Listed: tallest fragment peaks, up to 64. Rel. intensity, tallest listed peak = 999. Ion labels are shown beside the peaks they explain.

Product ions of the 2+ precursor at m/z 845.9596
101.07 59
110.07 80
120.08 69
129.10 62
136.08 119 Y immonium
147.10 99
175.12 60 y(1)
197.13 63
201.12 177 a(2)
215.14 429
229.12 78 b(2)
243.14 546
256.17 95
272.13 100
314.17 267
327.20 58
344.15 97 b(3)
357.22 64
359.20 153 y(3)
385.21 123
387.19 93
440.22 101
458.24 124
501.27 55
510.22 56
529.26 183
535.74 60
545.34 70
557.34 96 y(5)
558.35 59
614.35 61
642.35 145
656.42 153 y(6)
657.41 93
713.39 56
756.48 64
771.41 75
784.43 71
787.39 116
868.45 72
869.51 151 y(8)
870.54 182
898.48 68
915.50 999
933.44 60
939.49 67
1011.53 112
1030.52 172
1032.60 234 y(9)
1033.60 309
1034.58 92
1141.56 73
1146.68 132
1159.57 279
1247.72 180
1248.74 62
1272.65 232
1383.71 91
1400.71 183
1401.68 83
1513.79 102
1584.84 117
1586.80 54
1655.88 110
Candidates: {"N(deam)LDTTLYNVVVVSPR": "high"}
Molecular formula: C75H123N19O25
Matched intensity: 15%
Backbone bonds with an ion: 8 of 14
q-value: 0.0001
Protein match: External NADH-ubiquinone oxidoreductase 1, mitochondrial (NDE1, P40215)
Taxon: Saccharomyces cerevisiae
Precursor neutral mass: 1689.905 Da

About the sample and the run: Origin (species): Saccharomyces cerevisiae. Conditions of this sample: material: mitochondria; genotype: fmp40 deletion; method: Orbitrap Exploris 480, DDA positive mode. The peptides result from digestion with trypsin. Spectra were acquired by HCD fragmentation.